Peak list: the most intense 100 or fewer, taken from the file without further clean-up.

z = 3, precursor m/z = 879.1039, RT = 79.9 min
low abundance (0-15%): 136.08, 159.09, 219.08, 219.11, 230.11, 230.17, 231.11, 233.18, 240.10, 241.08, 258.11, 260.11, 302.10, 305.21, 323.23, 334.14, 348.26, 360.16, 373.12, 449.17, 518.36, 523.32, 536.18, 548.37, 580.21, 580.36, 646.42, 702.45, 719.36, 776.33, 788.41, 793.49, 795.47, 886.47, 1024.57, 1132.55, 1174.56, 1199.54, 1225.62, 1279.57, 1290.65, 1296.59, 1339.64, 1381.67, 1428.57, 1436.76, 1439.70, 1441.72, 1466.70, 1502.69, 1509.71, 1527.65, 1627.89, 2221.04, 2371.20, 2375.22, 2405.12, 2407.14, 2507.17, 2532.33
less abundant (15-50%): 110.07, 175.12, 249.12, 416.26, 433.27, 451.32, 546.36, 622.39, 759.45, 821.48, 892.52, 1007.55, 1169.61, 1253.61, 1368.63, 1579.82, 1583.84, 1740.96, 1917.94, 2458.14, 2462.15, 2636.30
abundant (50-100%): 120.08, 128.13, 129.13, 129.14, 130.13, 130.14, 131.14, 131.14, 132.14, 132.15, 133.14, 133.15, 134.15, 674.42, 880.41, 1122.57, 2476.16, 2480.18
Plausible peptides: unidentified
Measured neutral mass: 2634.290 Da

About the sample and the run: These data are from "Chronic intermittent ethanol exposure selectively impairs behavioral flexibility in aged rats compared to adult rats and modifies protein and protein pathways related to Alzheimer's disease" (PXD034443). Sample from Rattus norvegicus. Protein digestion was performed with trypsin. Source instrument: Q Exactive HF.